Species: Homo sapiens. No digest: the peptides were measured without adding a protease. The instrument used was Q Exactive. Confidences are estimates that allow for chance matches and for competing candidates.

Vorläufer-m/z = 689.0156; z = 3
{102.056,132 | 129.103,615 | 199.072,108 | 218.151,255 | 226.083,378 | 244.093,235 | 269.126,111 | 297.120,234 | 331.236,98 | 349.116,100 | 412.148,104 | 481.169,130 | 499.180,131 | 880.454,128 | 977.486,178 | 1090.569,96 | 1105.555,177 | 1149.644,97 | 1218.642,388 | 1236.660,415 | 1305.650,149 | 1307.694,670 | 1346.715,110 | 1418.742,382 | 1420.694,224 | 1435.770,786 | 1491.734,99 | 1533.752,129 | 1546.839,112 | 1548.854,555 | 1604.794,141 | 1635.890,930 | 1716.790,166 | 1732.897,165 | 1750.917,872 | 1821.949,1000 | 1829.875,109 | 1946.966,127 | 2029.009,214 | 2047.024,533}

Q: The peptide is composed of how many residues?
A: 19 amino acid residues.

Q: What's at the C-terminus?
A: Alanine (A)

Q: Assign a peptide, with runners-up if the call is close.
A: ENADSLQASLRPHADELKA (firm, 99%)

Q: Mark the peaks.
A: 102.056 a1 | 218.151 y2 | 226.083 b2-H2O | 244.093 b2 | 297.120 b3-H2O | 331.236 y3 | 412.148 b4-H2O | 499.180 b5-H2O | 880.454 y8 | 1149.644 y10 | 1236.660 y11 | 1418.742 y13-NH3 | 1435.770 y13 | 1548.854 y14 | 1635.890 y15 | 1716.790 b16-H2O | 1732.897 y16-H2O | 1750.917 y16 | 1821.949 y17 | 1829.875 b17-H2O

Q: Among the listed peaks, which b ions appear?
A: b2.

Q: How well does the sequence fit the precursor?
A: The calculated m/z comes out at 689.0151, for an error of +0.7 ppm.

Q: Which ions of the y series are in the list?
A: y2, y3, y8, y10, y11, y13, y14, y15, y16 and y17.

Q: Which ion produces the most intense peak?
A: The ion y17 accounts for m/z 1821.949: the last 17 residues (ADSLQASLRPHADELKA), charge 1+.